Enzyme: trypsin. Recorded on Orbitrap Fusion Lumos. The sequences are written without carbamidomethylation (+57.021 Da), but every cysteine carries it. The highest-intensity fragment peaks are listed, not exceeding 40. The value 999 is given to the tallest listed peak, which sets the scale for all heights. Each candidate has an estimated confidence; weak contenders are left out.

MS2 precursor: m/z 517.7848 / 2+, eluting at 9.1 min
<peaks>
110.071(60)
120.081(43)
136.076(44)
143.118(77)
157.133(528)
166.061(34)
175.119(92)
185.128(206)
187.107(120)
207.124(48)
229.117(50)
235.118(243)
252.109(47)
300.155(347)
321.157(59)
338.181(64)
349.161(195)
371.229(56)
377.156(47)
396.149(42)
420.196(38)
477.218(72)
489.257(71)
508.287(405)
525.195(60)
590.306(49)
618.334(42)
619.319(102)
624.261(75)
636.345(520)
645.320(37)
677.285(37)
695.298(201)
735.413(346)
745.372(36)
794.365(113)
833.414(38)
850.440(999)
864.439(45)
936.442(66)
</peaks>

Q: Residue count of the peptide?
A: It contains 9 residues.

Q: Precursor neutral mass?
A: 1033.555 Da, which is the difference m/z − 1.00728 multiplied by 2.

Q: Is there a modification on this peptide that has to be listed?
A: None to report.

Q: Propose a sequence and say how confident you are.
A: ALDVQGIYR
Probability: 99%

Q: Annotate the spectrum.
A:
175.119	y1 +R
338.181	y2 +Y
508.287	y4 +GI
636.345	y5 +Q
735.413	y6 +V
850.440	y7 +D
185.128	b2 +AL
300.155	b3 +D
321.157	y2-NH3
619.319	y5-NH3
833.414	y7-NH3
157.133	a2
229.117	internal LD
136.076	Y immonium

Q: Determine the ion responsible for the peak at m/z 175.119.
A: The signal at m/z 175.119 is annotated y1: the last residue (R), charge 1+.

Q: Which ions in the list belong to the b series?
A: b2 and b3.

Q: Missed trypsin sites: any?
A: Count: 0.